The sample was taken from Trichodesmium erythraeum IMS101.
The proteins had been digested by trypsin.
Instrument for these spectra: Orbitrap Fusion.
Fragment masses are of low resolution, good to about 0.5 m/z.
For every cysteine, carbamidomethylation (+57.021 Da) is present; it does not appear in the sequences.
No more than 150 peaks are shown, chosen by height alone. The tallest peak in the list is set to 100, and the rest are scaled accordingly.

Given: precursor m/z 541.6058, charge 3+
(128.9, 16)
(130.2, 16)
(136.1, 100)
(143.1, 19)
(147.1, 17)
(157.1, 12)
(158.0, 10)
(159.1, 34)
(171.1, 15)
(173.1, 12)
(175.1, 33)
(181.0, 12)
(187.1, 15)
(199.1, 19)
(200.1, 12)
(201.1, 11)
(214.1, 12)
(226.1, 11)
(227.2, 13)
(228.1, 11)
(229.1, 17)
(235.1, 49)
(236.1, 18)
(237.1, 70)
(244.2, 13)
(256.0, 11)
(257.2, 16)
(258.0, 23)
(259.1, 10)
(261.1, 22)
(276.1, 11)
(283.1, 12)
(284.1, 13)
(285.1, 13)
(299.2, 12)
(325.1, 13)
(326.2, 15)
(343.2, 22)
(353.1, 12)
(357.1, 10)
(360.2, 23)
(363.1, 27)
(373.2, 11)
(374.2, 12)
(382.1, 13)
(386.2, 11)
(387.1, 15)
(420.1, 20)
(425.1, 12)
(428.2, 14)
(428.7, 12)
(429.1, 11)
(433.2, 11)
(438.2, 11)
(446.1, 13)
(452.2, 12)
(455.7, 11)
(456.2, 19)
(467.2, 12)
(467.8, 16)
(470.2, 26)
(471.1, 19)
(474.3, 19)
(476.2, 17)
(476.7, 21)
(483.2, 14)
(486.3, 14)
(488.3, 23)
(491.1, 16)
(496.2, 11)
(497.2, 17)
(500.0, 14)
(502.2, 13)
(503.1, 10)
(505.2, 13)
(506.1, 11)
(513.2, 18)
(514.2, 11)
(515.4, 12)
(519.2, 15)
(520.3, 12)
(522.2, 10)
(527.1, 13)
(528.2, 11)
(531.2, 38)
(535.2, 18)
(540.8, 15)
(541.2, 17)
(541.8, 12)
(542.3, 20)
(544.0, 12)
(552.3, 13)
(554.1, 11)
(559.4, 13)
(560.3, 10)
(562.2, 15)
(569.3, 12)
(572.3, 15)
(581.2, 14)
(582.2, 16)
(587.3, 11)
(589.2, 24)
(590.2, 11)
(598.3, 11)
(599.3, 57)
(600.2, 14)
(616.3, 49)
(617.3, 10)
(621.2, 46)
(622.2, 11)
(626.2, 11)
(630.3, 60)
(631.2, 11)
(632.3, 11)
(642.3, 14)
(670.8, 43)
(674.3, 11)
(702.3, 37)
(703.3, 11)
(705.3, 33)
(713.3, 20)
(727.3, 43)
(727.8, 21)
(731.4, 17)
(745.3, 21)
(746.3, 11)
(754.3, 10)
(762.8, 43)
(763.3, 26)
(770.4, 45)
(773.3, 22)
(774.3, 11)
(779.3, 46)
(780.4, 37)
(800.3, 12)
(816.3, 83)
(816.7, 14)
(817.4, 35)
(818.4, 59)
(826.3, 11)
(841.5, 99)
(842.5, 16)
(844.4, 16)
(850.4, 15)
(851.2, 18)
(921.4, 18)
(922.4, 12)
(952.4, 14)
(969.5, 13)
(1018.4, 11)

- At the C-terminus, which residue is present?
  The residue is lysine (K).

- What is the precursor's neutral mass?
  1621.796 Da; that is (m/z − 1.00728) times 3.

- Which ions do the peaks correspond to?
  136.1 Imm-Y
147.1 y1+
258.0 b3+
261.1 y2+
360.2 y3+
474.3 b5+
488.3 y4+
587.3 b6+
616.3 y5+
617.3 y5+ 13C
702.3 b7+
703.3 b7+ 13C
773.3 b8+
774.3 b8+ 13C
779.3 y6+
844.4 b9+
850.4 y7+
921.4 y8+
922.4 y8+ 13C

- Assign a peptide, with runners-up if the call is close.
  * ISGSELDAAYQQVNK (very strong, 99%)

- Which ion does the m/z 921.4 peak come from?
  The signal at m/z 921.4 corresponds to y8+, namely the last 8 residues (AAYQQVNK), charge 1+.

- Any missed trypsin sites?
  Missed sites: 0.

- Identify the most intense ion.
  m/z 136.1: Imm-Y, the immonium ion of tyrosine.